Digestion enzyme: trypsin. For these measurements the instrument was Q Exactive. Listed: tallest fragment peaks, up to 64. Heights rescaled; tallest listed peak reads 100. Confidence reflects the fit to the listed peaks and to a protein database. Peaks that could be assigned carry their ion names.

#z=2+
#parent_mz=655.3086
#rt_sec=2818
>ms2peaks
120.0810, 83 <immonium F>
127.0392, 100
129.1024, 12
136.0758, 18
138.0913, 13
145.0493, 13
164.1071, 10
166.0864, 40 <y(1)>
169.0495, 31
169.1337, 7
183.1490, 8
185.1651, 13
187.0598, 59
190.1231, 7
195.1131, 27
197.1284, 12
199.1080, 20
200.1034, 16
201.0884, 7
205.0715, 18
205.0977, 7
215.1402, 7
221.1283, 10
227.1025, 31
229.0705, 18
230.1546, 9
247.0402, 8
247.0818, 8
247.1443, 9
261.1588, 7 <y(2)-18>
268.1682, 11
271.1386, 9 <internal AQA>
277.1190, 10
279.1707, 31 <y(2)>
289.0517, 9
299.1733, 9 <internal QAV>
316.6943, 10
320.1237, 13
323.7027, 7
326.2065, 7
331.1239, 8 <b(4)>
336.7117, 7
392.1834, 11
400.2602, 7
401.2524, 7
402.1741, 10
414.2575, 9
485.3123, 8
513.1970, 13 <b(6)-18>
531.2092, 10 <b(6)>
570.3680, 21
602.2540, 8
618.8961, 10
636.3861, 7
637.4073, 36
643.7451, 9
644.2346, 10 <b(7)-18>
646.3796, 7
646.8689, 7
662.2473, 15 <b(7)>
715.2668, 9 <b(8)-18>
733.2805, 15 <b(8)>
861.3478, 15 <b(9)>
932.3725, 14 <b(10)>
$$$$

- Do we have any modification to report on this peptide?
  None to report.

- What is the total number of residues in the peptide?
  Its length is 13 residues.

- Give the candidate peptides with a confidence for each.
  {"AGSDAEMAQAVIF": "99%"}

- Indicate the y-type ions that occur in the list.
  y1 and y2.

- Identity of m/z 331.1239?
  m/z 331.1239 is due to b(4), that is, the first 4 residues (AGSD), charge 1+.

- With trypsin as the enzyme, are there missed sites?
  Zero missed sites.

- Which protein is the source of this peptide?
  NAD(P)-binding protein (AA0117_g5520, A0A177DH43, Alternaria alternata), residues 258 to 270.